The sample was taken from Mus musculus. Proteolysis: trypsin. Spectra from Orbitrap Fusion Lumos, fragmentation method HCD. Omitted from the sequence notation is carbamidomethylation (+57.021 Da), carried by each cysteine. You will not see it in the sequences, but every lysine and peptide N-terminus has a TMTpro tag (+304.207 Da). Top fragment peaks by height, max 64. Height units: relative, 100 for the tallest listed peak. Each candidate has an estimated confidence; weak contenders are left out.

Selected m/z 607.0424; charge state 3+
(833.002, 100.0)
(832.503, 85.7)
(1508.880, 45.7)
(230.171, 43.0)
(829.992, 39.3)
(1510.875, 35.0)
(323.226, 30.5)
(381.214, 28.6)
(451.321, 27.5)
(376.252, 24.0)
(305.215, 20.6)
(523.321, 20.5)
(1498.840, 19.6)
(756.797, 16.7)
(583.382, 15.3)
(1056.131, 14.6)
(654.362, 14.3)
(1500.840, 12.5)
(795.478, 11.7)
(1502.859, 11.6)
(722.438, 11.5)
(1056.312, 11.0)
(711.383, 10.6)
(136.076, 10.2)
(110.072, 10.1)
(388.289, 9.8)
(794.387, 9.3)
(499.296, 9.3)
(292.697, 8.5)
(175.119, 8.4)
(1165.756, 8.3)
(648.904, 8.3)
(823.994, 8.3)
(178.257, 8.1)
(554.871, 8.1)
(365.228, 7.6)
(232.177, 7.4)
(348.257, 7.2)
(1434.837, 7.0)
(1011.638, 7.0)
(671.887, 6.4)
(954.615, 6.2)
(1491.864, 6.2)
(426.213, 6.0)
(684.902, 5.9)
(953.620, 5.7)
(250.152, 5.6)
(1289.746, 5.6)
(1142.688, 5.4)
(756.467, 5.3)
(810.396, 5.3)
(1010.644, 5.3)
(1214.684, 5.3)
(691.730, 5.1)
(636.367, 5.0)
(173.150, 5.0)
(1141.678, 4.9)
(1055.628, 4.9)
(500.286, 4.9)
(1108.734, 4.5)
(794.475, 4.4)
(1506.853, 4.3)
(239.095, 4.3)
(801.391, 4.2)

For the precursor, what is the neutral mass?
1818.105 Da, found by subtracting 1.00728 from the m/z and multiplying the difference by 3.

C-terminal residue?
Lysine, symbol K.

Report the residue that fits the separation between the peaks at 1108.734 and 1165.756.
Spacing 57.022 -> glycine (G), residue mass 57.021.

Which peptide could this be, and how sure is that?
1) AFMGPQKK [high, 99%]

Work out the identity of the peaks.
y1 = 451.321 | b1 = 376.252 | tag ion = 305.215 | b2 = 523.321 | y5^2 = 583.382 | b3 = 654.362 | y7^2 = 722.438 | b4 = 711.383 | y5 = 1165.756 | y6^2 = 648.904 | y4^2 = 554.871 | a1 = 348.257 | b7^2 = 684.902 | y4 = 1108.734

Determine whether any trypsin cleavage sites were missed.
1 left uncut: after K7.